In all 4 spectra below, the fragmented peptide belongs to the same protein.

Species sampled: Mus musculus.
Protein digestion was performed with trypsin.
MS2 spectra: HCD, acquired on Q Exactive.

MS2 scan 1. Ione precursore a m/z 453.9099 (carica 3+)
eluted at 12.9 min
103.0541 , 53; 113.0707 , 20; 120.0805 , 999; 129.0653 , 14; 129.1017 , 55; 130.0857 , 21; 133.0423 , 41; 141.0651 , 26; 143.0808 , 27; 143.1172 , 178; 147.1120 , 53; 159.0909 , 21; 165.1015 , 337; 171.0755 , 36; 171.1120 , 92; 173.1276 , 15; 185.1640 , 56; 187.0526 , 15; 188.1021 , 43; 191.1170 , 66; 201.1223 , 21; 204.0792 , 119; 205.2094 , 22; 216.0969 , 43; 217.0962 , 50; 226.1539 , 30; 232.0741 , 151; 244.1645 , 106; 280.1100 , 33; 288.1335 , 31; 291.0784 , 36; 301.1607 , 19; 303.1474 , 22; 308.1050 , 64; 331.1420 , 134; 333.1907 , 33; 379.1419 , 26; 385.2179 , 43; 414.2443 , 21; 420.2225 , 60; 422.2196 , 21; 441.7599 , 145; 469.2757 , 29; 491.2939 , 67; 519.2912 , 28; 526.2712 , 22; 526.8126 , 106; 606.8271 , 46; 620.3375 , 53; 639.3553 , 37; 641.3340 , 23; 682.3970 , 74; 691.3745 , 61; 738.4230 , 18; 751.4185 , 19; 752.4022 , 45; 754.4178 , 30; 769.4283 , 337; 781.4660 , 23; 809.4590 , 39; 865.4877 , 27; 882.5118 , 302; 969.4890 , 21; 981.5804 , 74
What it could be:
- FC(cam)AVISGRPQPK: 99%
Peak annotations:
103.0541 , 53 [?]; 113.0707 , 20 [?]; 120.0805 , 999 [imm F]; 129.0653 , 14 [?]; 129.1017 , 55 [y1-H2O]; 130.0857 , 21 [y1-NH3]; 133.0423 , 41 [imm C(cam)]; 141.0651 , 26 [?]; 143.0808 , 27 [?]; 143.1172 , 178 [int. AV-CO]; 147.1120 , 53 [y1]; 159.0909 , 21 [?]; 165.1015 , 337 [?]; 171.0755 , 36 [?]; 171.1120 , 92 [int. AV]; 173.1276 , 15 [int. IS-CO]; 185.1640 , 56 [?]; 187.0526 , 15 [?]; 188.1021 , 43 [?]; 191.1170 , 66 [?]; 201.1223 , 21 [int. IS]; 204.0792 , 119 [int. C(cam)A-CO]; 205.2094 , 22 [?]; 216.0969 , 43 [?]; 217.0962 , 50 [?]; 226.1539 , 30 [y2-H2O]; 232.0741 , 151 [int. C(cam)A]; 244.1645 , 106 [y2]; 280.1100 , 33 [a2]; 288.1335 , 31 [?]; 291.0784 , 36 [?]; 301.1607 , 19 [int. SGR]; 303.1474 , 22 [?]; 308.1050 , 64 [b2]; 331.1420 , 134 [int. C(cam)AV]; 333.1907 , 33 [y6-NH3^2+]; 379.1419 , 26 [b3]; 385.2179 , 43 [y7^2+]; 414.2443 , 21 [int. ISGR]; 420.2225 , 60 [?]; 422.2196 , 21 [?]; 441.7599 , 145 [y8^2+]; 469.2757 , 29 [y4]; 491.2939 , 67 [y9^2+]; 519.2912 , 28 [?]; 526.2712 , 22 [?]; 526.8126 , 106 [y10^2+]; 606.8271 , 46 [y11^2+]; 620.3375 , 53 [?]; 639.3553 , 37 [?]; 641.3340 , 23 [?]; 682.3970 , 74 [y6]; 691.3745 , 61 [?]; 738.4230 , 18 [?]; 751.4185 , 19 [y7-H2O]; 752.4022 , 45 [y7-NH3]; 754.4178 , 30 [?]; 769.4283 , 337 [y7]; 781.4660 , 23 [?]; 809.4590 , 39 [?]; 865.4877 , 27 [y8-NH3]; 882.5118 , 302 [y8]; 969.4890 , 21 [?]; 981.5804 , 74 [y9]
Probably co-isolated: NTATVSWK (2+), giving b2 216.0969, y3 420.2225, y4 519.2912, y5 620.3375, y6 691.3745

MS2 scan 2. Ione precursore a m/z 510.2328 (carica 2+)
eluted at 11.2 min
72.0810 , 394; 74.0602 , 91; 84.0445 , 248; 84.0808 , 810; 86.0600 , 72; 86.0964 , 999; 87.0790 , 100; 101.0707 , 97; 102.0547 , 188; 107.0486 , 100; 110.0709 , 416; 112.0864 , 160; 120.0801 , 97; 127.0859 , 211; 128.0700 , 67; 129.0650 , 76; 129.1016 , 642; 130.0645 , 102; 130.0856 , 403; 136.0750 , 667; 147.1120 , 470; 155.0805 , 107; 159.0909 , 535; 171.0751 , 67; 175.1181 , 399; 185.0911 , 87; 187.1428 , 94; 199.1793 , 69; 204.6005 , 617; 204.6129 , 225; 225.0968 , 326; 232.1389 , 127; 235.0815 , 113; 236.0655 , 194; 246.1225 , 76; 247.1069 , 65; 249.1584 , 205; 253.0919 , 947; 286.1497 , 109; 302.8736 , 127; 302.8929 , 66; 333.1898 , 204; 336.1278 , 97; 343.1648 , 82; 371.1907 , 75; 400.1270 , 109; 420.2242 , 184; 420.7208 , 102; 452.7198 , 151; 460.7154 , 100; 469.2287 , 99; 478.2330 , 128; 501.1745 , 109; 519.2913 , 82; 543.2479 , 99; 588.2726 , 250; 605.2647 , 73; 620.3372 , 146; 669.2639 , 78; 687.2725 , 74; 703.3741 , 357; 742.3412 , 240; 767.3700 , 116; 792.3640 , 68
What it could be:
- DHM(ox)TVSWK: 99%
Peak annotations:
72.0810 , 394 [imm V]; 74.0602 , 91 [imm T]; 84.0445 , 248 [?]; 84.0808 , 810 [imm K-NH3]; 86.0600 , 72 [?]; 86.0964 , 999 [?]; 87.0790 , 100 [?]; 101.0707 , 97 [?]; 102.0547 , 188 [?]; 107.0486 , 100 [?]; 110.0709 , 416 [imm H]; 112.0864 , 160 [?]; 120.0801 , 97 [?]; 127.0859 , 211 [?]; 128.0700 , 67 [?]; 129.0650 , 76 [?]; 129.1016 , 642 [y1-H2O]; 130.0645 , 102 [?]; 130.0856 , 403 [y1-NH3]; 136.0750 , 667 [?]; 147.1120 , 470 [y1]; 155.0805 , 107 [?]; 159.0909 , 535 [imm W]; 171.0751 , 67 [?]; 175.1181 , 399 [?]; 185.0911 , 87 [?]; 187.1428 , 94 [?]; 199.1793 , 69 [?]; 204.6005 , 617 [?]; 204.6129 , 225 [?]; 225.0968 , 326 [a2]; 232.1389 , 127 [?]; 235.0815 , 113 [b2-H2O]; 236.0655 , 194 [?]; 246.1225 , 76 [?]; 247.1069 , 65 [?]; 249.1584 , 205 [?]; 253.0919 , 947 [b2]; 286.1497 , 109 [?]; 302.8736 , 127 [?]; 302.8929 , 66 [?]; 333.1898 , 204 [y2]; 336.1278 , 97 [b3-CH4SO]; 343.1648 , 82 [?]; 371.1907 , 75 [?]; 400.1270 , 109 [b3]; 420.2242 , 184 [y3]; 420.7208 , 102 [y7-CH4SO^2+]; 452.7198 , 151 [y7^2+]; 460.7154 , 100 [?]; 469.2287 , 99 [?]; 478.2330 , 128 [precursor-CH4SO^2+]; 501.1745 , 109 [b4]; 519.2913 , 82 [y4]; 543.2479 , 99 [?]; 588.2726 , 250 [?]; 605.2647 , 73 [?]; 620.3372 , 146 [y5]; 669.2639 , 78 [b6-H2O]; 687.2725 , 74 [b6]; 703.3741 , 357 [y6-CH4SO]; 742.3412 , 240 [?]; 767.3700 , 116 [y6]; 792.3640 , 68 [?]

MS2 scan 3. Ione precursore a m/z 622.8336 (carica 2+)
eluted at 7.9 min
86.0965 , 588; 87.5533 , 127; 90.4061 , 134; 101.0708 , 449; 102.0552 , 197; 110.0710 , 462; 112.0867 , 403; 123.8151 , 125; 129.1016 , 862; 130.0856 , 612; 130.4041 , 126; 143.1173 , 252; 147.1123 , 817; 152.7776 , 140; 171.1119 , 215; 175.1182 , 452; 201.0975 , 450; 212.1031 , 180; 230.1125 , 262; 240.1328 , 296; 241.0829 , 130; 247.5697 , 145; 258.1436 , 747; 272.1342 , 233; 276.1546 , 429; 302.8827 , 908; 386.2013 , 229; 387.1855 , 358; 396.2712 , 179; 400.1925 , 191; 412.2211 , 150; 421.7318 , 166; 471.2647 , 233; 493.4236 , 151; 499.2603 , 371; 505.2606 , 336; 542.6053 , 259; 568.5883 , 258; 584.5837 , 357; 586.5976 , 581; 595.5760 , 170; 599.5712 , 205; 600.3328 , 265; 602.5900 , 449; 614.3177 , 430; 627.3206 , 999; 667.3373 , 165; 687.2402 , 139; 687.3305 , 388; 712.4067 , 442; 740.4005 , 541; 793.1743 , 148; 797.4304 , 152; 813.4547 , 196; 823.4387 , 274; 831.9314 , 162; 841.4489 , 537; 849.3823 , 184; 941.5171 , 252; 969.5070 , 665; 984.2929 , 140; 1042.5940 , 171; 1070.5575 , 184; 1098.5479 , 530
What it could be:
- RDQVQITQEK: 99%
Peak annotations:
86.0965 , 588 [imm L/I]; 87.5533 , 127 [?]; 90.4061 , 134 [?]; 101.0708 , 449 [imm Q]; 102.0552 , 197 [imm E]; 110.0710 , 462 [?]; 112.0867 , 403 [imm R-NH3]; 123.8151 , 125 [?]; 129.1016 , 862 [y1-H2O]; 130.0856 , 612 [y1-NH3]; 130.4041 , 126 [?]; 143.1173 , 252 [?]; 147.1123 , 817 [y1]; 152.7776 , 140 [?]; 171.1119 , 215 [?]; 175.1182 , 452 [?]; 201.0975 , 450 [?]; 212.1031 , 180 [int. TQ-H2O]; 230.1125 , 262 [int. TQ]; 240.1328 , 296 [?]; 241.0829 , 130 [?]; 247.5697 , 145 [?]; 258.1436 , 747 [y2-H2O]; 272.1342 , 233 [b2]; 276.1546 , 429 [y2]; 302.8827 , 908 [?]; 386.2013 , 229 [y3-H2O]; 387.1855 , 358 [y3-NH3]; 396.2712 , 179 [?]; 400.1925 , 191 [b3]; 412.2211 , 150 [b7-H2O^2+]; 421.7318 , 166 [?]; 471.2647 , 233 [a4]; 493.4236 , 151 [?]; 499.2603 , 371 [b4]; 505.2606 , 336 [y4]; 542.6053 , 259 [?]; 568.5883 , 258 [?]; 584.5837 , 357 [?]; 586.5976 , 581 [?]; 595.5760 , 170 [?]; 599.5712 , 205 [?]; 600.3328 , 265 [y5-H2O]; 602.5900 , 449 [?]; 614.3177 , 430 [precursor-NH3^2+]; 627.3206 , 999 [b5]; 667.3373 , 165 [?]; 687.2402 , 139 [?]; 687.3305 , 388 [?]; 712.4067 , 442 [a6]; 740.4005 , 541 [b6]; 793.1743 , 148 [?]; 797.4304 , 152 [?]; 813.4547 , 196 [a7]; 823.4387 , 274 [b7-H2O]; 831.9314 , 162 [?]; 841.4489 , 537 [b7]; 849.3823 , 184 [?]; 941.5171 , 252 [a8]; 969.5070 , 665 [b8]; 984.2929 , 140 [?]; 1042.5940 , 171 [?]; 1070.5575 , 184 [a9]; 1098.5479 , 530 [b9]

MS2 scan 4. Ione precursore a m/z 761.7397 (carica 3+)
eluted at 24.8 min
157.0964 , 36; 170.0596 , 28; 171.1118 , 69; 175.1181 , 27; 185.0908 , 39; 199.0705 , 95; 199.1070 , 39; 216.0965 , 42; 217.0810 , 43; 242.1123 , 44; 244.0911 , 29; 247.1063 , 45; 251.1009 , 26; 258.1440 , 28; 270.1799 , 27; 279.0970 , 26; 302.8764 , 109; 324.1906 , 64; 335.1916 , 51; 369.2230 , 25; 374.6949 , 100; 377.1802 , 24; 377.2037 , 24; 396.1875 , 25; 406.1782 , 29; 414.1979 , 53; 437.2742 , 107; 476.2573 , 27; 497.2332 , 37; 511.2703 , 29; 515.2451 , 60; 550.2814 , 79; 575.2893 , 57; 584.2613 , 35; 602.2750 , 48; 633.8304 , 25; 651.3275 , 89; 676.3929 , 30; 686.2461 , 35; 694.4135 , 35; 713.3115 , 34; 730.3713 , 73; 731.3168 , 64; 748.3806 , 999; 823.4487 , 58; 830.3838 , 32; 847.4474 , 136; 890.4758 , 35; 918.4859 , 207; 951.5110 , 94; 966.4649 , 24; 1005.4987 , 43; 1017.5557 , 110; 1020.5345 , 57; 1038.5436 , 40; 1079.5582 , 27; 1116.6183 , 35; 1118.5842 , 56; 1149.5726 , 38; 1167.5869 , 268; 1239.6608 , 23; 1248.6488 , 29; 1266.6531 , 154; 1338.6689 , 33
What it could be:
- (pyro)-QVLLKEEQSEVVAVPTSQTSK: 99%
Peak annotations:
157.0964 , 36 [?]; 170.0596 , 28 [?]; 171.1118 , 69 [int. VA]; 175.1181 , 27 [?]; 185.0908 , 39 [?]; 199.0705 , 95 [int. SE-H2O]; 199.1070 , 39 [int. PT]; 216.0965 , 42 [int. QS]; 217.0810 , 43 [int. SE]; 242.1123 , 44 [?]; 244.0911 , 29 [?]; 247.1063 , 45 [?]; 251.1009 , 26 [?]; 258.1440 , 28 [int. KE]; 270.1799 , 27 [int. VVA]; 279.0970 , 26 [?]; 302.8764 , 109 [?]; 324.1906 , 64 [b3]; 335.1916 , 51 [y3]; 369.2230 , 25 [?]; 374.6949 , 100 [y7^2+]; 377.1802 , 24 [?]; 377.2037 , 24 [?]; 396.1875 , 25 [?]; 406.1782 , 29 [?]; 414.1979 , 53 [int. PTSQ]; 437.2742 , 107 [b4]; 476.2573 , 27 [b8^2+]; 497.2332 , 37 [?]; 511.2703 , 29 [?]; 515.2451 , 60 [int. KEEQ]; 550.2814 , 79 [y5]; 575.2893 , 57 [b10-H2O^2+]; 584.2613 , 35 [?]; 602.2750 , 48 [int. PTSQTS]; 633.8304 , 25 [b11^2+]; 651.3275 , 89 [y6]; 676.3929 , 30 [?]; 686.2461 , 35 [?]; 694.4135 , 35 [b6]; 713.3115 , 34 [?]; 730.3713 , 73 [y7-H2O]; 731.3168 , 64 [?]; 748.3806 , 999 [y7]; 823.4487 , 58 [b7]; 830.3838 , 32 [?]; 847.4474 , 136 [y8]; 890.4758 , 35 [?]; 918.4859 , 207 [y9]; 951.5110 , 94 [b8]; 966.4649 , 24 [?]; 1005.4987 , 43 [?]; 1017.5557 , 110 [y10]; 1020.5345 , 57 [b9-H2O]; 1038.5436 , 40 [b9]; 1079.5582 , 27 [?]; 1116.6183 , 35 [y11]; 1118.5842 , 56 [?]; 1149.5726 , 38 [b10-H2O]; 1167.5869 , 268 [b10]; 1239.6608 , 23 [?]; 1248.6488 , 29 [b11-H2O]; 1266.6531 , 154 [b11]; 1338.6689 , 33 [?]

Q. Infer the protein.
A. Titin (Ttn, A2ASS6).